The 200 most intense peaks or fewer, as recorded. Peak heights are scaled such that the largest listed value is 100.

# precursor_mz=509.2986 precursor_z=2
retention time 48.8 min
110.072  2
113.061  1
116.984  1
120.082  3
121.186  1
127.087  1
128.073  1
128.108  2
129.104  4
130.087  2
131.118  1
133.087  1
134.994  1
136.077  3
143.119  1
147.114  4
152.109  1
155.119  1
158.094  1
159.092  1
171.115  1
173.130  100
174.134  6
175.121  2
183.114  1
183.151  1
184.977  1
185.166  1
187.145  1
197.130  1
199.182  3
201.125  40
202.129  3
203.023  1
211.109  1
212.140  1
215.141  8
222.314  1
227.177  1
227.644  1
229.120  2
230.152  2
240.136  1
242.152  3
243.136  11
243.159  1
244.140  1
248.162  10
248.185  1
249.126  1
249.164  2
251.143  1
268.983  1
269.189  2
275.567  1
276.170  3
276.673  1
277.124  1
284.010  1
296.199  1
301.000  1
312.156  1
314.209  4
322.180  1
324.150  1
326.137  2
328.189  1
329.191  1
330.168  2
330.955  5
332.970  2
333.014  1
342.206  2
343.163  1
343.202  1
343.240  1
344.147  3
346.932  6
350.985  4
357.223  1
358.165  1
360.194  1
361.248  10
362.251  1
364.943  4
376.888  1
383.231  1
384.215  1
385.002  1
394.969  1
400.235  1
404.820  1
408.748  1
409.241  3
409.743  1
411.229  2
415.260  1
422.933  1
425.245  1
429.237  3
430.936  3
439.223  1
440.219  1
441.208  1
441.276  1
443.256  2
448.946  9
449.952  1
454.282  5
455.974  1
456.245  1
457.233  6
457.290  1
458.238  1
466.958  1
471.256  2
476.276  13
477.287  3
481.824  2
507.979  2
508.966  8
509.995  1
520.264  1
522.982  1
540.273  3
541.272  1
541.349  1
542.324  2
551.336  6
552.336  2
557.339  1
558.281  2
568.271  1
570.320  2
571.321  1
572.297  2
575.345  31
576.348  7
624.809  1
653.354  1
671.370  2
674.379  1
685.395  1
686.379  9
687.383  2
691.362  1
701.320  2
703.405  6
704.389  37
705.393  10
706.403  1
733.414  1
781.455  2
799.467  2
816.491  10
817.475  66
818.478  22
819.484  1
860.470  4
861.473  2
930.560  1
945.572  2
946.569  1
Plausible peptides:
* SLLQ[+0.9840]VDLTK [0.99]
Modifications: deamidation on Q4
Bonds covered: 8 of 8
Species: Homo sapiens
Precursor neutral mass: 1016.583 Da
Order taken from the database: none
Assignments: y1 (147.114), y2 (248.162), y3 (361.248), y4 (476.276), y5 (575.345), y6 (704.389), y7 (817.475), y7++ (409.241), y8 (930.560), b2 (201.125), b3 (314.209), b4 (443.256), b5 (542.324), y1-H2O (129.104), y1-NH3 (130.087), y2-H2O (230.152), y3-H2O (343.240), y5-H2O (557.339), y6-H2O (686.379), y7-H2O (799.467), y7-H2O++ (400.235), b2-H2O (183.114), b3-H2O (296.199), b4-H2O (425.245), a2 (173.130), a4 (415.260), internal LT-CO (187.145), internal LT-H2O (197.130), internal LL-CO (199.182), internal LT (215.141), internal LL (227.177), internal Q[+0.9840]V (229.120), internal LQ[+0.9840] (243.136), internal DLT-H2O (312.156), internal VDL (328.189), internal DLT (330.168), internal LQ[+0.9840]V (342.206), internal Q[+0.9840]VD (344.147), internal VDLT (429.237), internal LQ[+0.9840]VD (457.233), a2 13C (174.134), b2 13C (202.129), internal LQ[+0.9840] 13C (244.140), y2 13C (249.164), internal VDL 13C (329.191), y3 13C (362.251), y7++ 13C (409.743), internal LQ[+0.9840]VD 13C (458.238), y5 13C (576.348), y6-H2O 13C (687.383), y6 13C (705.393), y6 13C2 (706.403), y7 13C (818.478), y7 13C2 (819.484)

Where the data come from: Taxon: Homo sapiens. The peptides result from digestion with trypsin. Note that fragmentation was by HCD.